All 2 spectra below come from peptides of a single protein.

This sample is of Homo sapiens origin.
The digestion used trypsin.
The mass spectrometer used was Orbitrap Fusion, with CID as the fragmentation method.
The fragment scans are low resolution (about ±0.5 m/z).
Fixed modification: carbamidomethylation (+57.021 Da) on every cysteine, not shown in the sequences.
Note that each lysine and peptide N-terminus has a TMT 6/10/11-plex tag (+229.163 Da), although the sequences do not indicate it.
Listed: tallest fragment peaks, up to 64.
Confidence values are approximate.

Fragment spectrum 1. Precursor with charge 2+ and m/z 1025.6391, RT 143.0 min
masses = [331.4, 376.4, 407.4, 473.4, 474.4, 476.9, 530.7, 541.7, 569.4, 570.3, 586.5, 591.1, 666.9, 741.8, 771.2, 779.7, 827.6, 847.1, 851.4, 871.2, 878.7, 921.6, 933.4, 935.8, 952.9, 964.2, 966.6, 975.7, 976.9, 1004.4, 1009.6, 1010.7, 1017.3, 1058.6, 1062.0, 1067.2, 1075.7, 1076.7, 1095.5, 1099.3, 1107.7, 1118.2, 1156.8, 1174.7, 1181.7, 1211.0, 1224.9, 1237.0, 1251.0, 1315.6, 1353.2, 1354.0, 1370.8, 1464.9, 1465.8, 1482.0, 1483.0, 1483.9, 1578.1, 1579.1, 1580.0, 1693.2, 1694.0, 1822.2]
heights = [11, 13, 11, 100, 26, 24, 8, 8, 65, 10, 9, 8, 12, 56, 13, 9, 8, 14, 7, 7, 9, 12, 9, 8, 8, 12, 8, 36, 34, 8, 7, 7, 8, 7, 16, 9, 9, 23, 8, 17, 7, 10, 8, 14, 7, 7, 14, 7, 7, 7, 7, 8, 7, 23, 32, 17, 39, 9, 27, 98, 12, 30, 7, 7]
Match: EPLPPIVTFQLIPK
Chance of being right: 0.99
Marked peaks: [(473.4, "y2"), (569.4, "b3"), (741.8, "y11++"), (975.7, "b7"), (1578.1, "b12"), (474.4, "y2 M+1"), (1464.9, "b11"), (1076.7, "b8"), (1482.0, "y11"), (1174.7, "y8"), (376.4, "y1"), (331.4, "a1"), (570.3, "b3 M+1"), (1075.7, "y7"), (586.5, "y3"), (1156.8, "y8-H2O"), (827.6, "y5")]

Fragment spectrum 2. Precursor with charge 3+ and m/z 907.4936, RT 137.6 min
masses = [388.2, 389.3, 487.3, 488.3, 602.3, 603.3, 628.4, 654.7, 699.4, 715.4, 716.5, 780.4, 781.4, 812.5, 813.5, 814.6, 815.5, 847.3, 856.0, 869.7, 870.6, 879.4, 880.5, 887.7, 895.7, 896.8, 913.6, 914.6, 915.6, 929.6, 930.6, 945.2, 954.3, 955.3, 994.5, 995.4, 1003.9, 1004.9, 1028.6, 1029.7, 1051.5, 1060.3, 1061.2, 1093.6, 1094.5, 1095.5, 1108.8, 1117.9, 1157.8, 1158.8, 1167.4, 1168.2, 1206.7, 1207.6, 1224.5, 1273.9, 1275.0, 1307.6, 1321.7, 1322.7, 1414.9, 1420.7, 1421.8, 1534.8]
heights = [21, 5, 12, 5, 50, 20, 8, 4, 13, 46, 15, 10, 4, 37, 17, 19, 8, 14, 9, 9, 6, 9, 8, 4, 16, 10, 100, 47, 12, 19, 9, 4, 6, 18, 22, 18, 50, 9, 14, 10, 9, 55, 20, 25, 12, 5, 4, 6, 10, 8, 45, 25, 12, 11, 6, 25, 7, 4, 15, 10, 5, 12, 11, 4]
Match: TPSLALTPPQAEQEVDVLDVNVR
Chance of being right: 0.99
Marked peaks: [(913.6, "b7"), (1060.3, "b18++"), (1003.9, "b17++"), (602.3, "y5"), (914.6, "b7 M+1"), (715.4, "y6"), (1167.4, "b20++"), (812.5, "b6"), (1273.9, "b22++"), (994.5, "b17-H2O++"), (388.2, "y3"), (603.3, "y5 M+1"), (929.6, "y8"), (814.6, "y7"), (955.3, "y17++"), (813.5, "b6 M+1"), (716.5, "y6 M+1"), (1028.6, "y9"), (847.3, "b14++ or y15-H2O++"), (699.4, "b5"), (487.3, "y4"), (1029.7, "y9 M+1"), (930.6, "y8 M+1"), (856.0, "y15++"), (815.5, "y7 M+1"), (628.4, "b4"), (1117.9, "b19++"), (954.3, "b16++"), (488.3, "y4 M+1"), (389.3, "y3 M+1"), (1414.9, "y12"), (1108.8, "b19-H2O++"), (945.2, "b16-H2O++"), (887.7, "b15-H2O++")]

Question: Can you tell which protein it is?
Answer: Neurogenic locus notch homolog protein 2 (NOTCH2, Q04721).